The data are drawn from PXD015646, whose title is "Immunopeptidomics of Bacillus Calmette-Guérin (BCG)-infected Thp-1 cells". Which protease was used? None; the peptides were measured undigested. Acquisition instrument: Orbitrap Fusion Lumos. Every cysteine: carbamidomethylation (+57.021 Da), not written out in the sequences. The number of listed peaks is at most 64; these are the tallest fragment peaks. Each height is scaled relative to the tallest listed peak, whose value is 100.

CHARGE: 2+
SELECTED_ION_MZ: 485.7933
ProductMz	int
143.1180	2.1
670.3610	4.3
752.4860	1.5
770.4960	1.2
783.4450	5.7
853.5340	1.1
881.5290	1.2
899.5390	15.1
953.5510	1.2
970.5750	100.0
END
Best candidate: GLLGRVREA (very likely)
PTMs: none; Molecular formula: C41H75N15O12; Calculated monoisotopic mass: 969.5720 Da; Error: +0.1 ppm; Explained intensity: 87%; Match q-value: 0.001; Precursor neutral mass: 969.572 Da; Order not fixed by the main ion series: G1-R7
Annotated peaks: prec = 970.5750 | y7-NH3 = 783.4450 | y6-NH3 = 670.3610 | a2 = 143.1180 | b7 = 752.4860 | b8 = 881.5290 | a8 = 853.5340